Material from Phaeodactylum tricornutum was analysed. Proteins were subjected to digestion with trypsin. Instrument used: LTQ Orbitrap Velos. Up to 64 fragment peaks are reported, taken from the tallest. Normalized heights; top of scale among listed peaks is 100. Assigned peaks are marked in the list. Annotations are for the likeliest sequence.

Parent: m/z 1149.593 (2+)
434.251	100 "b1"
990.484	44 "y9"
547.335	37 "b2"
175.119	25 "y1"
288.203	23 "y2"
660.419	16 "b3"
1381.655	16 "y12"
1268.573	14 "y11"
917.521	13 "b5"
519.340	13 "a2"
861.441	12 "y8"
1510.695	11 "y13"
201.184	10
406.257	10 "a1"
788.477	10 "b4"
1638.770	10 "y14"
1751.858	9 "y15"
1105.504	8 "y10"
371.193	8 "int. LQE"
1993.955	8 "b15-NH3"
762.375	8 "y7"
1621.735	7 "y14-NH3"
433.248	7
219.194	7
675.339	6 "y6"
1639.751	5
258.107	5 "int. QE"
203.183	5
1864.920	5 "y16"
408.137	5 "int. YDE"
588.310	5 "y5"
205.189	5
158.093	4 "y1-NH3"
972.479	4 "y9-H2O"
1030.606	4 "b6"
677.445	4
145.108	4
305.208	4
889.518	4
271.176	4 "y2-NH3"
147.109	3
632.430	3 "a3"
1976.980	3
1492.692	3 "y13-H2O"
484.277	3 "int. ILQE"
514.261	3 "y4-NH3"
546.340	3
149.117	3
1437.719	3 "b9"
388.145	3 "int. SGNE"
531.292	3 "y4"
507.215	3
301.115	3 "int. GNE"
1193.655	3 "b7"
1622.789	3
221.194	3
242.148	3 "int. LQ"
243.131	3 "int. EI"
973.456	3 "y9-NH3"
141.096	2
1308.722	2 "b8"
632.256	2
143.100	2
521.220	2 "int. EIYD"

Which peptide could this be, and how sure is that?
  [+304.2054]-EILQEIYDEVSSGNEIR (prob. 99%)